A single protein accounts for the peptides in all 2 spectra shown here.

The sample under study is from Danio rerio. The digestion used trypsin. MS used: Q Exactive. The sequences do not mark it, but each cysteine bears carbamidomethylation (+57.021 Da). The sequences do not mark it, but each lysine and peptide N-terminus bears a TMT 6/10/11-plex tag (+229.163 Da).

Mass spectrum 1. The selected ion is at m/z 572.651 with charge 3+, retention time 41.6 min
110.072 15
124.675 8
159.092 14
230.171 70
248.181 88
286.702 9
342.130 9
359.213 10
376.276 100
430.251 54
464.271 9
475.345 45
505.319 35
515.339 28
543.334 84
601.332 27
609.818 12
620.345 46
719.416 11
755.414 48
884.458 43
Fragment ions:
376.276 → y_1
505.319 → y_2
620.345 → y_3
719.416 → y_4
359.213 → b_1
430.251 → b_2
543.334 → b_3
755.414 → b_5
884.458 → b_6
515.339 → a_3
342.130 → internal PDE
230.171 → tag ion
Proposed peptide: EAIPDEIVDEK (99%)

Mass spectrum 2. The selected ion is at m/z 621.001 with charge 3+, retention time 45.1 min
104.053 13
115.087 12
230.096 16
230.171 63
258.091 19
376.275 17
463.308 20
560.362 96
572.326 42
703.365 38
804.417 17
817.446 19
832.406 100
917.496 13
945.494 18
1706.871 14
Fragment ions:
376.275 → y_1
463.308 → y_2
560.362 → y_3
817.446 → y_5
572.326 → b_3
703.365 → b_4
832.406 → b_5
945.494 → b_6
804.417 → a_5
917.496 → a_6
230.096 → internal PC-CO
258.091 → internal PC
104.053 → imm(M)
230.171 → tag ion
Proposed peptide: VENMELVPCPSK (99%)

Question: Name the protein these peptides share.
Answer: Villin-1 (vil1, F1QVU3).

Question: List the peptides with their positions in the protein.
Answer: VENMELVPCPSK (25-36), EAIPDEIVDEK (240-250).

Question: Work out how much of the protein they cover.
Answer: In residues: 23 of 834, or 3%.